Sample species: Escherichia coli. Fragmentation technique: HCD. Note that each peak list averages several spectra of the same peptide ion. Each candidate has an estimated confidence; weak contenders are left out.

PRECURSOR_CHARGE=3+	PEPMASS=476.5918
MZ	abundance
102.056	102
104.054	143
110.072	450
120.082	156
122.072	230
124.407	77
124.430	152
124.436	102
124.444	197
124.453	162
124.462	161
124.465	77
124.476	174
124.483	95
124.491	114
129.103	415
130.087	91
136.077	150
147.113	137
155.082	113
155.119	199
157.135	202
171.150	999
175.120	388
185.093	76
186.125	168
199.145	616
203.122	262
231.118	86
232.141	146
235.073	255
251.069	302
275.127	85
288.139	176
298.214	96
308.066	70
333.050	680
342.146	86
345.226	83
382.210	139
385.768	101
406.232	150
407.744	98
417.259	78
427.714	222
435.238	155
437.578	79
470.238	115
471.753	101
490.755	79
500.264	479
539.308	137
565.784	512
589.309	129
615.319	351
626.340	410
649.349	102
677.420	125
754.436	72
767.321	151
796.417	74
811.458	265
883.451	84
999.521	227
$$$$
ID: VVVMGMGKSGHIGR
Assignment confidence: 0.99
PTMs: none
Monoisotopic mass: 1426.7537 Da
Share of listed intensity explained: 50%
Organism: Escherichia coli
Stretches of unproven order: G10-H11
Fragment ions:
imm. M 104.054
imm. H 110.072
a2 171.150
y1 175.120
GK internal 186.125
b2 199.145
VM-CO internal 203.122
VM internal 231.118
y2 232.141
VMG internal 288.139
b3 298.214
y3 345.226
y8(2+) 406.232
y9(2+) 471.753
y10(2+) 500.264
y5 539.308
y11(2+) 565.784
y12(2+) 615.319
y6 626.340
y7 754.436
y8 811.458
y10 999.521